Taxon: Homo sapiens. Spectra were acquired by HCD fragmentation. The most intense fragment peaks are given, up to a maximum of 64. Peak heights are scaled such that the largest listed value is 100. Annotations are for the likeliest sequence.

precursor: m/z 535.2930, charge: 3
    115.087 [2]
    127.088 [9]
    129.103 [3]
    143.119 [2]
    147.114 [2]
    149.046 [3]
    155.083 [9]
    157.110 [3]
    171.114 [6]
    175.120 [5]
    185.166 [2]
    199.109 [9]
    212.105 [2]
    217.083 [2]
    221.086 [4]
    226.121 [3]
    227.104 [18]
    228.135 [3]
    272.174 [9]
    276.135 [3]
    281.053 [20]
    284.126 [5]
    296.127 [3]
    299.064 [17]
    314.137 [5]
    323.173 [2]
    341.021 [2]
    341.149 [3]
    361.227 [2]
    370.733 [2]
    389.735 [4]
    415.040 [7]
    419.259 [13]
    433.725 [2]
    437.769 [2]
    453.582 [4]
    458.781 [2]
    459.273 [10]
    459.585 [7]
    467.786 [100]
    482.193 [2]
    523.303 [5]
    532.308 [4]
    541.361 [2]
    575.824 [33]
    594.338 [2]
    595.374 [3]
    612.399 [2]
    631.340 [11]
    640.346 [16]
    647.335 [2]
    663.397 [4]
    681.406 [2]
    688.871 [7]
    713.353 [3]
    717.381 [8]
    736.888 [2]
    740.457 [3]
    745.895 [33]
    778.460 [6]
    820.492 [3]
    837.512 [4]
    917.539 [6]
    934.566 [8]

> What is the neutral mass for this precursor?
The neutral mass is 1602.857 Da, from (m/z − 1.00728) × 3.

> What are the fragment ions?
175.120 = y1, 272.174 = y2, 541.361 = y4, 612.399 = y5, 740.457 = y6, 370.733 = y6^2, 837.512 = y7, 419.259 = y7^2, 934.566 = y8, 467.786 = y8^2, 532.308 = y9^2, 575.824 = y10^2, 640.346 = y11^2, 688.871 = y12^2, 459.585 = y12^3, 717.381 = y13^2, 745.895 = y14^2, 171.114 = b2, 228.135 = b3, 157.110 = y1-18, 595.374 = y5-17, 820.492 = y7-17, 917.539 = y8-17, 459.273 = y8-17^2, 523.303 = y9-18^2, 631.340 = y11-18^2, 736.888 = y14-18^2, 143.119 = a2, 127.088 = GP-28 internal, 155.083 = GP internal, 199.109 = PE-28 internal, 212.105 = GGP internal, 217.083 = ES internal, 226.121 = PQ internal, 227.104 = PE internal, 284.126 = GPE internal, 296.127 = PES-18 internal, 314.137 = PES internal, 323.173 = PPQ internal, 341.149 = GGPE internal, 663.397 = PPQALR internal

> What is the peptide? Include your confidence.
IGGPESEPPQALRPR
Confidence: 99%